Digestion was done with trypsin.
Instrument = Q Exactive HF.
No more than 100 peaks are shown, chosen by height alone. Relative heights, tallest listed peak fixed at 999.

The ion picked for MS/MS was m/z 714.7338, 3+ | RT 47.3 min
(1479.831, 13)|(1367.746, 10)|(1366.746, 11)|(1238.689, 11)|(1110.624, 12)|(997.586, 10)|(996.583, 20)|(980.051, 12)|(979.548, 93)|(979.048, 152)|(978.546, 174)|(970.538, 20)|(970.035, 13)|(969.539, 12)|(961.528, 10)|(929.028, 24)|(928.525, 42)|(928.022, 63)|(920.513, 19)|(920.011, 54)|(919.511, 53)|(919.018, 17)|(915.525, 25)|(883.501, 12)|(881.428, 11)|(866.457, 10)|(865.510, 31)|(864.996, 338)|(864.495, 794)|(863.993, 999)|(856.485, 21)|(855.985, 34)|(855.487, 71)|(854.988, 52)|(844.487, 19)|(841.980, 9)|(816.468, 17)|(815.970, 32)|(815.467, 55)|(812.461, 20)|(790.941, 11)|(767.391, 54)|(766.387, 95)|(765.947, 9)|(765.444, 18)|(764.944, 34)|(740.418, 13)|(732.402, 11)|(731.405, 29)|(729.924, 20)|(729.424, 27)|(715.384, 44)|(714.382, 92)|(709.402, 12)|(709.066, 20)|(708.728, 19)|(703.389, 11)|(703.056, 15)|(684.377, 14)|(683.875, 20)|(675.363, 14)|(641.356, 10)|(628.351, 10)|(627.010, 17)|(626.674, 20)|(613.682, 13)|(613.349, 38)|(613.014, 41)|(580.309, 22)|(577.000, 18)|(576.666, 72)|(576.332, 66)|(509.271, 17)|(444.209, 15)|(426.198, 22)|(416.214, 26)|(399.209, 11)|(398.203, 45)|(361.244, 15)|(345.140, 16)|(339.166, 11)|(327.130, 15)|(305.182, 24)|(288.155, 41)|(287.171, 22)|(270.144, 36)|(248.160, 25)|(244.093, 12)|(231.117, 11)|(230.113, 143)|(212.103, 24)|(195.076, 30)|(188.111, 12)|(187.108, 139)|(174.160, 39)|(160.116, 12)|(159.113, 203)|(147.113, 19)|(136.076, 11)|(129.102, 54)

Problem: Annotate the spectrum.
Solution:
y1-H2O	129.102
y1	147.113
a2	159.113
a2 isotope	160.116
b2	187.108
b2 isotope	188.111
int TQ-H2O	212.103
int TQ	230.113
int TQ isotope	231.117
y2	248.160
b3-H2O	270.144
b3	288.155
y3	361.244
b4-H2O	398.203
b4-H2O isotope	399.209
b4	416.214
precursor-H2O+++	708.728
precursor-H2O+++ isotope	709.066
precursor-H2O+++ 2nd isotope	709.402
y13++	729.424
y13++ isotope	729.924
y6	731.405
y6 isotope	732.402
y14++	764.944
y14++ isotope	765.444
y14++ 2nd isotope	765.947
y15++	815.467
y15++ isotope	815.970
y15++ 2nd isotope	816.468
y7	844.487
y16-H2O++	854.988
y16-NH3++	855.487
y16-NH3++ isotope	855.985
y16-NH3++ 2nd isotope	856.485
y16++	863.993
y16++ isotope	864.495
y16++ 2nd isotope	864.996
y8	915.525
y17-H2O++	919.018
y17-NH3++	919.511
y17-NH3++ isotope	920.011
y17-NH3++ 2nd isotope	920.513
y17++	928.022
y17++ isotope	928.525
y17++ 2nd isotope	929.028
y9-NH3	969.539
y18++	978.546
y18++ isotope	979.048
y18++ 2nd isotope	979.548
y18++ 3rd isotope	980.051

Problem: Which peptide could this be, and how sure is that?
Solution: SVTQPTATTRLAALNQQLTK
Confidence: 99%
Could also be: -

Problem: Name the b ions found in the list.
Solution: b2, b3 and b4.

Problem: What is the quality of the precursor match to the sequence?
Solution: That is an error of -0.4 ppm, since the calculated m/z is 714.7341.

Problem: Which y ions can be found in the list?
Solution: y1, y2, y3, y6, y7, y8, y13, y14, y15, y16, y17 and y18.